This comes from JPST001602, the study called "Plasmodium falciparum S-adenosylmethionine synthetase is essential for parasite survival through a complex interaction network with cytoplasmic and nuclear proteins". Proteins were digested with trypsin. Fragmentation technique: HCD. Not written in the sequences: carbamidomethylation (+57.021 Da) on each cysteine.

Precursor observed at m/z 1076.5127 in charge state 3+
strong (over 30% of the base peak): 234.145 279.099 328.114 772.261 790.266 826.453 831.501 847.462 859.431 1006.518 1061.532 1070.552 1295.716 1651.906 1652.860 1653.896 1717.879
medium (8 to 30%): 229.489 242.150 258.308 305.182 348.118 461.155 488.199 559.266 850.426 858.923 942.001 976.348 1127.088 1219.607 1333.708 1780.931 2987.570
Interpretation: DTEDEEAWIQETEPSATSTYLGKDLIASK (highly likely)
Molecular formula: C139H215N33O55
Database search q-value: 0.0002
Order not shown by the fragments: D1-D4, E5-A7, I9-T12, P14-T17, S18-L21, G22-I26, S28-K29
Peak assignments:
ion	m/z
y2	234.145
int IQ	242.150
y3	305.182
b3-H2O	328.114
b4	461.155
int QETE	488.199
b7-H2O	772.261
b7	790.266
y16^2	826.453
y8	831.501
b8	976.348
y20-NH3^2	1061.532
y22^2	1219.607
y12	1295.716
y16	1651.906
y17	1780.931